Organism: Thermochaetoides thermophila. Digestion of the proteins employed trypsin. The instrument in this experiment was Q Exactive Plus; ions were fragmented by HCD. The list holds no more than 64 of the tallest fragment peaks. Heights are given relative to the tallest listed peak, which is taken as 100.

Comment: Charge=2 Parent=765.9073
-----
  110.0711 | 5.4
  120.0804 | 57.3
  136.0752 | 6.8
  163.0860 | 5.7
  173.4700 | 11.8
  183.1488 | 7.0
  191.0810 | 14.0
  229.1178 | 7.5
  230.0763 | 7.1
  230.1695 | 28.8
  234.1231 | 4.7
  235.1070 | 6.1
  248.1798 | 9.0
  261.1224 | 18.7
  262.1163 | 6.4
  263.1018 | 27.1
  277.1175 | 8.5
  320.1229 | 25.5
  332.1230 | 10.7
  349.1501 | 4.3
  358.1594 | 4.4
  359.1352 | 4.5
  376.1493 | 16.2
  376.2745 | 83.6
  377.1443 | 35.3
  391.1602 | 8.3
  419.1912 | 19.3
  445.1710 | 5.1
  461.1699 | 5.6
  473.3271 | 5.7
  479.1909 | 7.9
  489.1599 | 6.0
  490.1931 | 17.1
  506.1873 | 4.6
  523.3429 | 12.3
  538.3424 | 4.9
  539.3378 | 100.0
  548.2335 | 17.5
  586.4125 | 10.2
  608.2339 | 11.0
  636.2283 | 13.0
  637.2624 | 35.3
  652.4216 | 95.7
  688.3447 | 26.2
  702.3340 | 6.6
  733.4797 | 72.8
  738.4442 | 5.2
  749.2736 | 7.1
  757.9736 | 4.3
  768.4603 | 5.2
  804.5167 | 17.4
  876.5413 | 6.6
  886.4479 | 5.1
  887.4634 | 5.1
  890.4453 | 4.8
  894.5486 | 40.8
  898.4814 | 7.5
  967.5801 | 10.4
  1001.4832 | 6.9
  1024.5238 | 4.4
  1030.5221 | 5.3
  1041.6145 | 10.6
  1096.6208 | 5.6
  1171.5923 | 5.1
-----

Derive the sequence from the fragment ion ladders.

The 2+ precursor at m/z 765.9073 corresponds to a neutral mass of 1529.800 Da.

y ions read from the C-terminal end; the starting point is water plus a proton (19.018):
y1 376.2745: +357.2567 = K(+229.16)
y2 539.3378: +163.0633 = Y
y3 652.4216: +113.0838 = L/I
y5 894.5486: +242.1270 = a gap that fits E + L/I (order open)
y6 1041.6145: +147.0659 = F
Remaining mass between the last y ion and MH+: 489.19 = a stretch of undetermined residues

Stepping through the b ions from the N-terminus, beginning from a proton (1.007):
b2 261.1224: +260.1151 = a gap that fits L/I + M(+15.99), or P + Y (order open)
b3 376.1493: +115.0269 = D
b4 490.1931: +114.0438 = N
b5 637.2624: +147.0693 = F

So far the sequence reads [260.1151]DNF[242.1270]LYK[TMT6plex], with masses in place of the unread parts. Read L as L or I.

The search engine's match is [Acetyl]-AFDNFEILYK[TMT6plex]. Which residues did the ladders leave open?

The gap of 260.1151 is [Acetyl]-AF, calculated 260.116.
The gap of 242.1270 is EI, calculated 242.127.
The whole peptide comes to 1529.797 Da, against 1529.800 measured.

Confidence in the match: 99%
Peak identities: F immonium at 120.0804 | Y immonium at 136.0752 | int(DN) at 230.0763 | whole tag at 230.1695 | int(NF-CO) at 234.1231 | int(FD-CO) at 235.1070 | b2 at 261.1224 | int(NF) at 262.1163 | int(FD) at 263.1018 | int(FE) at 277.1175 | b3 at 376.1493 | y1 at 376.2745 | int(FDN) at 377.1443 | int(NFE) at 391.1602 | b4 at 490.1931 | int(DNFE) at 506.1873 | y2 at 539.3378 | b5 at 637.2624 | y3 at 652.4216 | b6-NH3 at 749.2736 | y5-H2O at 876.5413 | y5 at 894.5486 | y6 at 1041.6145